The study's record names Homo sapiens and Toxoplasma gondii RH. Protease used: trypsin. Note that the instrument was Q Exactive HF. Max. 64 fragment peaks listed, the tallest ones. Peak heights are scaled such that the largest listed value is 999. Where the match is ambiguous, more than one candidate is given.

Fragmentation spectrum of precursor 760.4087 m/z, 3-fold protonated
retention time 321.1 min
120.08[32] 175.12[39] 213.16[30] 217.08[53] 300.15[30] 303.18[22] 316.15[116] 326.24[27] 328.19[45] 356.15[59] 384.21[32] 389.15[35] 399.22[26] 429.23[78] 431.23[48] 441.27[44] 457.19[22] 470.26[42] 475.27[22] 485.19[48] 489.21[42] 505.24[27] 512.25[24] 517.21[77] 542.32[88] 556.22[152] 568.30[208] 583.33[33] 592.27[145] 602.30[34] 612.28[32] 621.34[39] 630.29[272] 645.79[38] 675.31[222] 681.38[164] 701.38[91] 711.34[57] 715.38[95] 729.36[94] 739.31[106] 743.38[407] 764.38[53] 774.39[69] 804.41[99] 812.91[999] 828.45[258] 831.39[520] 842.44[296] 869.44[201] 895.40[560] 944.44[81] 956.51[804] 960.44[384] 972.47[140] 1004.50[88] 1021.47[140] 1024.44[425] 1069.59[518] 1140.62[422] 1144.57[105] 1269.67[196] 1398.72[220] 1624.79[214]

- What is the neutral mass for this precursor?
  Subtract 1.00728 from the m/z and multiply the result by 3: 2278.204 Da.

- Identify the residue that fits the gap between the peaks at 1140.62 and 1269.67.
  The two peaks differ by 129.05; this matches glutamate (E), residue mass 129.04.

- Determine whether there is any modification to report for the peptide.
  No.

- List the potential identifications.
  TDVLLLPEEEAIQFLHQQR, 0.99

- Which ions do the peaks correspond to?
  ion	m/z
y13^2	812.91
y7	956.51
y8	1069.59
y9	1140.62
y6	828.45
y11	1398.72
y13	1624.79
y4	568.30
y14^2	869.44
y10	1269.67
y5	681.38
int. PEEEA	556.22
b3	316.15
y13-NH3^2	804.41
b5	542.32
b4	429.23
int. PEE	356.15
b2	217.08
y12^2	764.38
int. PEEE	485.19
y3	431.23
int. DVL	328.19
int. DVLL	441.27
y1	175.12
F immonium	120.08
int. VL	213.16
int. VLL	326.24
y2	303.18
Likely interfering peptide: LC[Carbamidomethyl]DGAIIVIDALEGVM[Oxidation]SNTDR, charge 3, m/z 760.04; its peaks: b3 389.15, y4 505.24, b5 517.21, y5 592.27, b6 630.29, y6 739.31, b7 743.38, y8 895.40, y9 1024.44